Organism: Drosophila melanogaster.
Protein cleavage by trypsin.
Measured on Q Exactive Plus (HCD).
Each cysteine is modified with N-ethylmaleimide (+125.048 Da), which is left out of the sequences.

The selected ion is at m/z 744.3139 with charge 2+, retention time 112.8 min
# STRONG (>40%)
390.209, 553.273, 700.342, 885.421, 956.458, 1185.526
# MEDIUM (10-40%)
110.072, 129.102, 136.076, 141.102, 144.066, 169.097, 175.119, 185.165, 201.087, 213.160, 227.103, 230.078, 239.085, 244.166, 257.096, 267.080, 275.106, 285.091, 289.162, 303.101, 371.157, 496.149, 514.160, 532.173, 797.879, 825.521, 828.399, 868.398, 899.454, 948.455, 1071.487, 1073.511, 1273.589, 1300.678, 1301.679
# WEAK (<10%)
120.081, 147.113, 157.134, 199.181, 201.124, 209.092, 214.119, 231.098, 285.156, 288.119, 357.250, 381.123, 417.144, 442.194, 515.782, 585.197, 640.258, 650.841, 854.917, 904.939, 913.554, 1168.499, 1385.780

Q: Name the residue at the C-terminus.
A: Arginine, i.e. R.

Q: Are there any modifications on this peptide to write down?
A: Yes. Modification list: an acetaldehyde adduct on the N-terminus and oxidation on M2.

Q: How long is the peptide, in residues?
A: Peptide length = 12 residues.

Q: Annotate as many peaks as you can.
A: y1 +R 175.119, y2 +N 289.162, y3 +T 390.209, y4 +Y 553.273, y5 +F 700.342, y6 +Q 828.399, y7 +G 885.421, y8 +A 956.458, y9 +D 1071.487, y10 +N 1185.526, b2 +[Delta:H(2)C(2)]-EM[Oxidation] 303.101, b3 +N 417.144, b4 +D 532.173, y7-NH3 868.398, y10-NH3 1168.499, b2-H2O 285.091, b4-H2O 514.160, b5-H2O 585.197, a2 275.106, int ND 230.078, imm F 120.081, imm Y 136.076

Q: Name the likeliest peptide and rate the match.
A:
- [Delta:H(2)C(2)]-EM[Oxidation]NDAGQFYTNR (high, 90%)

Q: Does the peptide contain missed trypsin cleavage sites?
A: No missed sites.